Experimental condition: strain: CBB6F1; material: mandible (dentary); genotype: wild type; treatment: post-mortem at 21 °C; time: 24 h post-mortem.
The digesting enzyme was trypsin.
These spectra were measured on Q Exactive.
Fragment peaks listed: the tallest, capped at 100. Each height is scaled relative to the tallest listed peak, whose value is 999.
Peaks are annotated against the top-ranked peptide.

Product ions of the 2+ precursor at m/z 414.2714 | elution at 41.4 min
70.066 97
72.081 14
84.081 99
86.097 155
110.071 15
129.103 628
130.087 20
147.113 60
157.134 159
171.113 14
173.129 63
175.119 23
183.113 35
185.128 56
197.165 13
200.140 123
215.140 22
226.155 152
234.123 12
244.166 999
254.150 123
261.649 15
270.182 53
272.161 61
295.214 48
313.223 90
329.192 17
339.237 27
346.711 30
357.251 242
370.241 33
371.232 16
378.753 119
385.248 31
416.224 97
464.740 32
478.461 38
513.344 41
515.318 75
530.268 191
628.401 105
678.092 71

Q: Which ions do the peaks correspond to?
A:
147.11: y1
244.17: y2
357.25: y3
515.32: y5
628.40: y6
378.75: y7 2+
200.14: b2
313.22: b3
129.10: y1-H2O
130.09: y1-NH3
226.16: y2-H2O
339.24: y3-H2O
370.24: y7-NH3 2+
183.11: b2-NH3
295.21: b3-H2O
171.11: int(GI)
215.14: int(LT)
254.15: int(LTG-H2O)
272.16: int(LTG)
385.25: int(LTGI)
70.07: immonium P
84.08: immonium K-NH3
86.10: immonium L/I

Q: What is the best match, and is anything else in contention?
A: AKLTGIPK [confident, 99%]